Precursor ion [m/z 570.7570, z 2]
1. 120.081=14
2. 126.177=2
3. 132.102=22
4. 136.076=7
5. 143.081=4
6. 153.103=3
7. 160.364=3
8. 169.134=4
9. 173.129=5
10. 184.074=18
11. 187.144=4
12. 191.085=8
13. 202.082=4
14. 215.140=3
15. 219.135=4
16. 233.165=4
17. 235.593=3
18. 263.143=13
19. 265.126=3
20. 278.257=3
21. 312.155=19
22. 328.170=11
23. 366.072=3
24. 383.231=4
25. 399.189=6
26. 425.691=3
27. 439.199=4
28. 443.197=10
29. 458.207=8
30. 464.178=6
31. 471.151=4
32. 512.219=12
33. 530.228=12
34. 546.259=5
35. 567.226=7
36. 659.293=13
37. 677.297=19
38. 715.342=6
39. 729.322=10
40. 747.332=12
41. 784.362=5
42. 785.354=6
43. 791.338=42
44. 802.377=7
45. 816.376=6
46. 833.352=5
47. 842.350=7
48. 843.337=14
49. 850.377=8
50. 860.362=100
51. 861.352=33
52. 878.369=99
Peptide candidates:
- MPVDSFNSML [0.95]
Calculated mass: 1139.4991 Da
Intensity explained: 73%
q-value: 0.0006
Neutral mass: 1139.499 Da
Explained peaks: imm. F (120.081) | y1+ (132.102) | int(NS-H2O) (184.074) | int(NS) (202.082) | y2+ (263.143) | int(PVD) (312.155) | b3+ (328.170) | int(PVDS) (399.189) | b4+ (443.197) | int(DSFN) (464.178) | b5-H2O+ (512.219) | b5+ (530.228) | int(PVDSF) (546.259) | b6-H2O+ (659.293) | b6+ (677.297) | b7+ (791.338) | a8+ (850.377) | b8-H2O+ (860.362) | b8-NH3+ (861.352) | b8+ (878.369)

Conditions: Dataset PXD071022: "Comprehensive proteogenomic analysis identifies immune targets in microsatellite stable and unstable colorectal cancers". Material from Homo sapiens was analysed. Keep in mind that nobody digested this sample with a protease before measuring it. For these measurements the instrument was Orbitrap Ascend.